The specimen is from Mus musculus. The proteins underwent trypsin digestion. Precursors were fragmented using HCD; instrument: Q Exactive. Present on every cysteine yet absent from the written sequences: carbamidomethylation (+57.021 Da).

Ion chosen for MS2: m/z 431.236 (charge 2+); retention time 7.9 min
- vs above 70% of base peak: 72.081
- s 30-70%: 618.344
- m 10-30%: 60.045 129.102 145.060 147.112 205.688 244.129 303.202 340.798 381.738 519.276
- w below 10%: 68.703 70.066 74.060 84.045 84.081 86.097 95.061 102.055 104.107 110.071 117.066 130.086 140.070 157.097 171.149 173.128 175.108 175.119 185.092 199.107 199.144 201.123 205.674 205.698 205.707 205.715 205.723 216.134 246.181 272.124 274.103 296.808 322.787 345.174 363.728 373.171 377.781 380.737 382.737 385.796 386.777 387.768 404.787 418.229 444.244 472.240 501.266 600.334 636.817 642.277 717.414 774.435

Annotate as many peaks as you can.
y1 (147.11), y2 (246.18), y3 (303.20), y4 (418.23), y5 (519.28), y6 (618.34), y7 (717.41), y8 (774.44), b2 (145.06), b3 (244.13), b5 (444.24), y1-18 (129.10), y1-17 (130.09), y5-18 (501.27), y6-18 (600.33), a1 (60.05), a2 (117.07), a3 (216.13), int GV (157.10), int VV-28 (171.15), int VT-28 (173.13), int VV (199.14), int VT (201.12), int DGV (272.12), int TDG (274.10), int VTDG (373.17), immonium V (72.08), immonium T (74.06), immonium K-17 (84.08)

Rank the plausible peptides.
SGVVTDGVK - 99%